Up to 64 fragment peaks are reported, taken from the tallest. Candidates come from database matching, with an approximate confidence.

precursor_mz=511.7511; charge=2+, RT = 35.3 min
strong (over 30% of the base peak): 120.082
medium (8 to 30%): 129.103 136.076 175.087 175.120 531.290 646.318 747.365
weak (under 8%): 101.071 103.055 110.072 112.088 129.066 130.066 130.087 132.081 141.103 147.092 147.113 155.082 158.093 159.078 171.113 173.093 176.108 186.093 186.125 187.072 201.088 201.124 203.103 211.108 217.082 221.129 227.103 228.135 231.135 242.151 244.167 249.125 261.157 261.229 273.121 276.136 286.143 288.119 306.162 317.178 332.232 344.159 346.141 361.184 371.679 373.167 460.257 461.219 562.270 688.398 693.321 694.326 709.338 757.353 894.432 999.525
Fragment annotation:
175.120: y1
361.184: y3
460.257: y4
531.290: y5
646.318: y6
747.365: y7
894.432: y8
129.066: b2
276.136: b3
158.093: y1-17
273.121: y2-17
344.159: y3-17
101.071: a2
159.078: int. DA-28
171.113: int. AV
187.072: int. DA
217.082: int. TD
221.129: int. FT-28
242.151: int. AVA
249.125: int. FT
286.143: int. DAV
288.119: int. TDA
112.088: imm R-17
120.082: imm F
Best candidate: GAFTDAVADR (99%)
Calculated monoisotopic mass: 1021.4829 Da
Precursor error: +4.7 ppm
Backbone bonds with an ion: 7 of 9
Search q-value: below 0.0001
Observed mass: 1021.488 Da
Residues the ladder does not order: G1-A2, A8-D9

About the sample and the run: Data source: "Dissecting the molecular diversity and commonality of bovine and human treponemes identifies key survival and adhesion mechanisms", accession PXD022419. Proteins were subjected to digestion with trypsin. Mass spectrometer used: Q Exactive.